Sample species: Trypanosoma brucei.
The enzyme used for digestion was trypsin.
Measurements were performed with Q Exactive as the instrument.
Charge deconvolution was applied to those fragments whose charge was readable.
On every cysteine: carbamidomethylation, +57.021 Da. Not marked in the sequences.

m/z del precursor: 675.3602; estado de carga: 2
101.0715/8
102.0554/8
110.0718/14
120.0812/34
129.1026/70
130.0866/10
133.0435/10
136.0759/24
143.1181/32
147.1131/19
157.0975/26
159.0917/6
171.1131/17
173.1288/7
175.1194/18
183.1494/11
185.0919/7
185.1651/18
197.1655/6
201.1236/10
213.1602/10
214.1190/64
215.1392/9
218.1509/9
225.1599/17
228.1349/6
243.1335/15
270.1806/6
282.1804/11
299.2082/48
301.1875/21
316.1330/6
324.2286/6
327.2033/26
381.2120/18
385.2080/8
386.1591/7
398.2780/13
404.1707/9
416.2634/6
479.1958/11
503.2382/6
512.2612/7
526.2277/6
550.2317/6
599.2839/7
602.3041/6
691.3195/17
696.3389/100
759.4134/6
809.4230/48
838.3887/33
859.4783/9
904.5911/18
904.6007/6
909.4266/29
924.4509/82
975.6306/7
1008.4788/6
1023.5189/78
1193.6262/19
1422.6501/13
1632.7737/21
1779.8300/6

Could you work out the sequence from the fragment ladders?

Neutral mass 1348.706 Da (precursor m/z 675.3602, 2+).

y ions, from the C-terminus, starting at water plus a proton (19.018):
y1 147.1131: +128.0953 = K
y2 218.1509: +71.0378 = A
y3 381.2120: +163.0611 = Y
y5 599.2839: +218.0719 = a gap that fits A + M(+15.99), or M + S (order open)
y6 696.3389: +97.0550 = P
y7 809.4230: +113.0841 = L/I
y8 924.4509: +115.0279 = D
y9 1023.5189: +99.0680 = V
y11 1193.6262: +170.1073 = a gap that fits A + V, or G + L/I (order open)
Subtract the last y ion from the whole peptide (MH+): 156.09 = a gap that fits R, or G + V (order open)

Starting from a proton (1.007), the b series reads from the N-terminus:
b(n) 157.0975: +156.0902 = a gap that fits R, or G + V (order open)
b(n) 214.1190: +57.0215 = G
b(n) 327.2033: +113.0843 = L/I

From these steps alone: <gap 156.0902>GLVDLP<gap 218.0719>YAK. I and L are not distinguished.

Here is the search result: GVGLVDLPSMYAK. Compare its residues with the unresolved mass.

156.0902 Da is GV, whose residues add up to 156.090.
218.0719 Da is SM, whose residues add up to 218.073.
Calculated mass 1348.706 Da; observed 1348.706 Da.

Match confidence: 99%
What each peak is: [(129.1026, "a(2)"), (130.0866, "y(1)-NH3"), (136.0759, "immonium Y"), (143.1181, "int(GL-CO)"), (147.1131, "y(1)"), (157.0975, "b(2)"), (171.1131, "int(GL)"), (185.0919, "int(PS)"), (185.1651, "int(LV-CO)"), (201.1236, "y(2)-NH3"), (213.1602, "int(LV)"), (214.1190, "b(3)"), (218.1509, "y(2)"), (270.1806, "int(VGL)"), (299.2082, "a(4)"), (316.1330, "int(PSM)"), (327.2033, "b(4)"), (381.2120, "y(3)"), (385.2080, "int(GLVD)"), (479.1958, "int(PSMY)"), (550.2317, "int(PSMYA)"), (599.2839, "y(5)"), (696.3389, "y(6)"), (809.4230, "y(7)"), (924.4509, "y(8)"), (1023.5189, "y(9)"), (1193.6262, "y(11)")]